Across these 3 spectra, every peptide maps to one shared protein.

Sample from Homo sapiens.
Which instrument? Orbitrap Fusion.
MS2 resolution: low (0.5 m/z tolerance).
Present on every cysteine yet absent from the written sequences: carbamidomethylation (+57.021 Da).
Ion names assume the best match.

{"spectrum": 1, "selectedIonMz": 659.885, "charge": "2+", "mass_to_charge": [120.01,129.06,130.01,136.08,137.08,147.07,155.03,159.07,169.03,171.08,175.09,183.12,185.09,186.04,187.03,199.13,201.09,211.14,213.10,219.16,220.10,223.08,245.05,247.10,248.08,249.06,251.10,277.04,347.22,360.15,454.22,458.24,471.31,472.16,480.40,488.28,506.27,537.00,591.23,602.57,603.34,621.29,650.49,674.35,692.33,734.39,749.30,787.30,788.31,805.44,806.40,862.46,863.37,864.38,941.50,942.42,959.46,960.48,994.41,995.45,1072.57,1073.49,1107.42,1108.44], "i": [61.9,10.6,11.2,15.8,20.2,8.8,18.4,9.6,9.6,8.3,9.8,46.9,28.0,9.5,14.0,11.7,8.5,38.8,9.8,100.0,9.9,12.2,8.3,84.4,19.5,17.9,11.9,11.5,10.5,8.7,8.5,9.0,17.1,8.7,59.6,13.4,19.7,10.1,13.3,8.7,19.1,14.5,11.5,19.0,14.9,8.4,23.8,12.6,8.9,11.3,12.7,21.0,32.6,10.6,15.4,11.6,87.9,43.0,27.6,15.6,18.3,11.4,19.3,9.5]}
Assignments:
155.03,y1
506.27,y4
621.29,y5
749.30,y6
862.46,y7
959.46,y8
480.40,y8^2+
1072.57,y9
537.00,y9^2+
247.10,b2
360.15,b3
137.08,y1-H2O
251.10,y2-NH3
488.28,y4-H2O
603.34,y5-H2O
941.50,y8-H2O
219.16,a2
960.48,y8 13C
1073.49,y9 13C
Candidates, best first: {"FVLPLQDHTIK(+8)": "99%"}

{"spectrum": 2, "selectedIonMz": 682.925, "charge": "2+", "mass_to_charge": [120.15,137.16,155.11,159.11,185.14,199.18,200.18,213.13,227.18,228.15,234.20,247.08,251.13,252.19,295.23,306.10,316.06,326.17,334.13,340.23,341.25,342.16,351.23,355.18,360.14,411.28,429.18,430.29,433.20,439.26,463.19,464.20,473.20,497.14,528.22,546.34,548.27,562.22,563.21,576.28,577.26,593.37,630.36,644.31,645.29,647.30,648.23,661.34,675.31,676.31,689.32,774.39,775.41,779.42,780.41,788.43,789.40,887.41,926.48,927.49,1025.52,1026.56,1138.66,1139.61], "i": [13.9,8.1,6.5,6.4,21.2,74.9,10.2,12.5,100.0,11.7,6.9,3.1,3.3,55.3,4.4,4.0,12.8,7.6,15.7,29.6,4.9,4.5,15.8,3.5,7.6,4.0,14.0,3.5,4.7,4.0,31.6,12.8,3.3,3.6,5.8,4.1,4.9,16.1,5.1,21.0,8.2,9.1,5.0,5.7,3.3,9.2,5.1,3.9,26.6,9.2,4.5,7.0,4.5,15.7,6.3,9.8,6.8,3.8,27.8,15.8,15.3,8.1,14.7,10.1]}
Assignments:
155.11,y1
252.19,y2
351.23,y3
593.37,y5
779.42,y6
926.48,y7
1025.52,y8
1138.66,y9
227.18,b2
340.23,b3
439.26,b4
137.16,y1-H2O
234.20,y2-H2O
334.13,y3-NH3
576.28,y5-NH3
199.18,a2
411.28,a4
120.15,immonium F
159.11,immonium W
577.26,y5-NH3 13C
780.41,y6 13C
927.49,y7 13C
1026.56,y8 13C
1139.61,y9 13C
Candidates, best first: {"LLLVFWEIVPK(+8)": "99%"}

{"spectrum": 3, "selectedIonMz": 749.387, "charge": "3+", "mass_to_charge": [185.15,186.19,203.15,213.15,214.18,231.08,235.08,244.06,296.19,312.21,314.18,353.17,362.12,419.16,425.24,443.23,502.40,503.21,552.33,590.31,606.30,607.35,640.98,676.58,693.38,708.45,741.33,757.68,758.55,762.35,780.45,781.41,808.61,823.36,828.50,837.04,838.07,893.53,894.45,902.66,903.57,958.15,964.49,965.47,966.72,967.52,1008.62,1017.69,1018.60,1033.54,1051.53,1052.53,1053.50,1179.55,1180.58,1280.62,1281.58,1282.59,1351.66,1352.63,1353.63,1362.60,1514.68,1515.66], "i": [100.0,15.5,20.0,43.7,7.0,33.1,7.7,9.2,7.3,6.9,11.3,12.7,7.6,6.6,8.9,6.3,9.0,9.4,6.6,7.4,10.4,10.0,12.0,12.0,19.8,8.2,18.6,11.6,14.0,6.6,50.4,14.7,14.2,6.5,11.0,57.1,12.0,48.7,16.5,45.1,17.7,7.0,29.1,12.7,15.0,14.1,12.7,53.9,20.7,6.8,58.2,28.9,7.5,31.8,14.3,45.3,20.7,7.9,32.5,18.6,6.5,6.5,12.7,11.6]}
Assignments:
353.17,y3
606.30,y5
693.38,y6
780.45,y7
893.53,y8
964.49,y9
1051.53,y10
1179.55,y11
590.31,y11^2+
1280.62,y12
640.98,y12^2+
1351.66,y13
676.58,y13^2+
1514.68,y14
757.68,y14^2+
808.61,y15^2+
837.04,y16^2+
902.66,y17^2+
1017.69,y19^2+
213.15,b2
314.18,b3
443.23,b4
1282.59,b12
1353.63,b13
762.35,y7-H2O
1033.54,y10-H2O
958.15,y18-H2O^2+
1008.62,y19-H2O^2+
296.19,b3-H2O
425.24,b4-H2O
185.15,a2
781.41,y7 13C
894.45,y8 13C
965.47,y9 13C
1052.53,y10 13C
1180.58,y11 13C
1281.58,y12 13C
1352.63,y13 13C
1515.66,y14 13C
Candidates, best first: {"LVTEMGTYATQSALSSSR(+10)PTK(+8)": "99%"}

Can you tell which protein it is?
Coatomer subunit beta (COPB1, P53618).

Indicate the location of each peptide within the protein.
FVLPLQDHTIK (65-75), LLLVFWEIVPK (77-87), LVTEMGTYATQSALSSSRPTK (514-534).

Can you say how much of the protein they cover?
43 of 953 residues (5%).